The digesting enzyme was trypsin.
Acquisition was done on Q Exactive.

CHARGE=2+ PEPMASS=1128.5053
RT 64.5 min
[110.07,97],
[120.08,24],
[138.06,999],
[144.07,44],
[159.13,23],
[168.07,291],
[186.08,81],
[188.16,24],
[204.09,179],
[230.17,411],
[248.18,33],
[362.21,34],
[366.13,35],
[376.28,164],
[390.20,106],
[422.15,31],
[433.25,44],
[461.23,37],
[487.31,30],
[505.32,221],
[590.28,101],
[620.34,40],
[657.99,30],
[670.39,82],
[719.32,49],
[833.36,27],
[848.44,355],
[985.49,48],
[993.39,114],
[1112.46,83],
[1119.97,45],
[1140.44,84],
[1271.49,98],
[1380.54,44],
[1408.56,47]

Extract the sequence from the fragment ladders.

The precursor, m/z 1128.5053 with charge state 2+, has neutral mass 2254.996 Da.

y series, C-terminal residue first, counted from water plus a proton (19.018):
y1 376.28: +357.26 = K(+229.16)
y2 505.32: +129.04 = E
y3 620.34: +115.02 = D
y5 848.44: +228.10 = perhaps D + L/I, or E + V, or M + P, or N + N (order unknown)
y6 985.49: +137.05 = H
How far from the last y ion to MH+? 1270.51 = a gap (residues unknown)

Reading from the N-terminal end, the b series starts at a proton (1.007):
b1 390.20: +389.19 = C(+57.02) with the terminal +229.16
b2 461.23: +71.03 = A
b3 590.28: +129.05 = E
b4 719.32: +129.04 = E
b5 833.36: +114.04 = N
b6 993.39: +160.03 = C(+57.02)
b7 1140.44: +147.05 = F
b8 1271.49: +131.05 = M
b9 1408.56: +137.07 = H

These singly charged ions give only part of the sequence: [+229.1629]-C[+57.0215]AEENC[+57.0215]FMH(228.10 Da)DEK[+229.1629].

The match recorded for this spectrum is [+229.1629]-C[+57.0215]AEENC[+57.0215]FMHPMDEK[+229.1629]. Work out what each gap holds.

PM accounts for the 228.10 gap (calc. 228.093).
The peptide's calculated mass is 2254.989 Da.

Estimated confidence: confident, 99%
Annotated peaks:
230.17 → intact tag
848.44 → y5+
505.32 → y2+
376.28 → y1+
993.39 → b6+
390.20 → b1+
590.28 → b3+
1271.49 → b8+
110.07 → Imm-H
1140.44 → b7+
1112.46 → a7+
719.32 → b4+
985.49 → y6+
1408.56 → b9+
433.25 → a2+
620.34 → y3+
461.23 → b2+
362.21 → a1+
422.15 → internal NC[+57.0215]F
487.31 → y2-H2O+
833.36 → b5+
120.08 → Imm-F